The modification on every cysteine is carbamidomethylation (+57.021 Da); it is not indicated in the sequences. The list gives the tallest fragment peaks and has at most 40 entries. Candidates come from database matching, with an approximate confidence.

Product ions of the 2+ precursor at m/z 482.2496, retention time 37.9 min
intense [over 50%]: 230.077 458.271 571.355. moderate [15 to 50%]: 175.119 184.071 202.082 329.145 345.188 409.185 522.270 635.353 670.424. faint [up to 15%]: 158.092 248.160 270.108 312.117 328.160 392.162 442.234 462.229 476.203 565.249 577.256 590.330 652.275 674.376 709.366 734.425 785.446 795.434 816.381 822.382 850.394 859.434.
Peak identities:
ion	m/z
y1	175.119
y3	409.185
y4	522.270
y5	635.353
y6	734.425
b2	230.077
b3	329.145
b4	442.234
y1-NH3	158.092
y3-CH4SO	345.188
y3-NH3	392.162
y4-CH4SO	458.271
y5-CH4SO	571.355
y6-CH4SO	670.424
y7-CH4SO	785.446
b3-NH3	312.117
a2	202.082
Possible identities:
#1 NDVLISM[+15.9949]R | secure, 99%
PTMs: oxidation on M7 | Cleavages seen: 5 of 7 | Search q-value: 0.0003 | Observed mass: 962.485 Da | Residues the ladder does not order: N1-D2, S6-M7

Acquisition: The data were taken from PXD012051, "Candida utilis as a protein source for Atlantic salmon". The origin of the sample is Salmo salar. Experimental condition: material: blood plasma. Protease: trypsin. Source instrument: Q Exactive.